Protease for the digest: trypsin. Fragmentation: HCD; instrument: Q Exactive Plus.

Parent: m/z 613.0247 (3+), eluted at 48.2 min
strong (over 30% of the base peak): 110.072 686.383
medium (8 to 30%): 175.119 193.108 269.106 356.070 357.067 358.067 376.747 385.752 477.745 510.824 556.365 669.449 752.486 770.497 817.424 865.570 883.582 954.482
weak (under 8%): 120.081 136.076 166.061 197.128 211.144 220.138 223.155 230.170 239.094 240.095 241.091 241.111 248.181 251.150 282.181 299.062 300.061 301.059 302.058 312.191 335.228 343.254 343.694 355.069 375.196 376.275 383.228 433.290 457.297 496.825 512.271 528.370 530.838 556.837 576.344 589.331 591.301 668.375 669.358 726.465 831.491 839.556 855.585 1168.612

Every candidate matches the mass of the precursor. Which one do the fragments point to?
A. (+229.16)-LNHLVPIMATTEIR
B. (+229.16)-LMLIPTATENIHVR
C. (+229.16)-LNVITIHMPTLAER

Choose C, (+229.16)-LNVITIHMPTLAER.

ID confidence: 0.99
Fragment assignments:
110.072	imm. H
175.119	y1
223.155	internal IH-28
230.170	cleaved tag
241.111	internal HM-28
251.150	internal IH
269.106	internal HM
312.191	internal PTL
343.254	b1
343.694	y6^2
375.196	y3
383.228	internal PTLA
457.297	b2
477.745	y8^2
510.824	b7^2
512.271	internal PTLAE
528.370	a3
556.365	b3
576.344	b8^2
589.331	y5
668.375	y6-18
669.358	y6-17
669.449	b4
686.383	y6
752.486	b5-18
770.497	b5
817.424	y7
855.585	a6
865.570	b6-18
883.582	b6
954.482	y8
1168.612	y10